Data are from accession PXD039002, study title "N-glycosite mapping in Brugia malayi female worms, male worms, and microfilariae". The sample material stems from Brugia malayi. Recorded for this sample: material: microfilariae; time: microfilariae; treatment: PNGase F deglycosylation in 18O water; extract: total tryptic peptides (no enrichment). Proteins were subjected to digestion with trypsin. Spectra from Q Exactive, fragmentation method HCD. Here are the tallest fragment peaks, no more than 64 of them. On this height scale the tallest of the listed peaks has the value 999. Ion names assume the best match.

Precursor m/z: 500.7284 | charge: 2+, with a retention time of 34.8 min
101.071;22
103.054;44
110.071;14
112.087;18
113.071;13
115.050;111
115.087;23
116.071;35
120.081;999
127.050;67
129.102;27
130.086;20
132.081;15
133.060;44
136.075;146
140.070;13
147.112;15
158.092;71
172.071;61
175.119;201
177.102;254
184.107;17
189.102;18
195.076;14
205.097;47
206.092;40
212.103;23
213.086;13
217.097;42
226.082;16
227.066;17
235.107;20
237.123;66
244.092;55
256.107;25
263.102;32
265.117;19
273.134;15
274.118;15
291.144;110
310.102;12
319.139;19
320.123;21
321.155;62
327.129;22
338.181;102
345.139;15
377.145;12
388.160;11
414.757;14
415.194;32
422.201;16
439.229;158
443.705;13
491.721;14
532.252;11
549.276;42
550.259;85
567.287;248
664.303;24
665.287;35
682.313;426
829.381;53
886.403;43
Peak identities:
y1 175.119
y2 338.181
y3 439.229
y4 567.287
y5 682.313
y6 829.381
y6^2 415.194
y7 886.403
y7^2 443.705
b2 115.050
b3 172.071
b4 319.139
y1-17 158.092
y2-17 321.155
y3-17 422.201
y4-18 549.276
y4-17 550.259
y5-18 664.303
y5-17 665.287
a4 291.144
parent-18^2 491.721
int(GF-28) 177.102
int(GF) 205.097
int(FD-28) 235.107
int(TY-28) 237.123
int(DQ) 244.092
int(FD) 263.102
int(TY) 265.117
int(GFD) 320.123
int(DQT-18) 327.129
int(DQT) 345.139
int(GGFD) 377.145
immonium Q 101.071
immonium R-17 112.087
immonium F 120.081
immonium Y 136.075
Likeliest peptide: GGGFDQTYR (very strong)
Modified residues: none
Chemical formula: C43H61N13O15
Calculated monoisotopic mass: 999.4410 Da
Error: +1.2 ppm
Share of listed intensity explained: 85%
Cleavages seen: 7 of 8
Protein: Carbonic anhydrase (Bma-cah-3, A0A0I9N4W9)
Protein's organism: Brugia malayi